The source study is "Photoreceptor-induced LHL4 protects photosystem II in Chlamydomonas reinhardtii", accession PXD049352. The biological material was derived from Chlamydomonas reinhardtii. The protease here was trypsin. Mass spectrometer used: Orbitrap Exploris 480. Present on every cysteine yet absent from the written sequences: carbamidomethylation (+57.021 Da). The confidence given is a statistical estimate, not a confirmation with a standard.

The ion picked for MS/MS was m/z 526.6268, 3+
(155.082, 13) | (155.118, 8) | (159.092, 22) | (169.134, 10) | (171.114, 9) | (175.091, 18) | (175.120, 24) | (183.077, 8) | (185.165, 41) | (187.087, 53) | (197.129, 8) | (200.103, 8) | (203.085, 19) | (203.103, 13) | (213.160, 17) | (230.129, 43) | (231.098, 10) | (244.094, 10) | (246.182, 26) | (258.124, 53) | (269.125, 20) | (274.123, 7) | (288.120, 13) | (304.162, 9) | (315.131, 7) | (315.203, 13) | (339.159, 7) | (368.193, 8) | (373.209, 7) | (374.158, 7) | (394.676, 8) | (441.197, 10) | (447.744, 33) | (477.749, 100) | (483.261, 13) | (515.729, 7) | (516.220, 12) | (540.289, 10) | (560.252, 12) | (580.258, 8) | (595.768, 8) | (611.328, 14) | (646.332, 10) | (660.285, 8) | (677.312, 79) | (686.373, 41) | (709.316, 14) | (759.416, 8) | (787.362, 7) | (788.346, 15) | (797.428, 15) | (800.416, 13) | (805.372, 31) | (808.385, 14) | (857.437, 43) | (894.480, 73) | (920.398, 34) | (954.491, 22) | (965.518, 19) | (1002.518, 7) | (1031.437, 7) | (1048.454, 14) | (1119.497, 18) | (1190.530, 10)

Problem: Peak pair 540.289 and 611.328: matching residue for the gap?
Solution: Subtraction gives 71.039, which matches the residue mass of alanine (A) (71.037).

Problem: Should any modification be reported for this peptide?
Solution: No, none.

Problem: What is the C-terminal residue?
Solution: That is arginine (R).

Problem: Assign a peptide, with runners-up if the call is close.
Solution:
* VLTEGLAPSVAHLDR, probability 99%

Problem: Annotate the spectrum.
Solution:
m/z 175.120: y1
m/z 185.165: a2
m/z 213.160: b2
m/z 288.120: int TEG
m/z 447.744: y8^2
m/z 483.261: y9^2
m/z 540.289: y4
m/z 611.328: y5
m/z 797.428: y7
m/z 894.480: y8
m/z 965.518: y9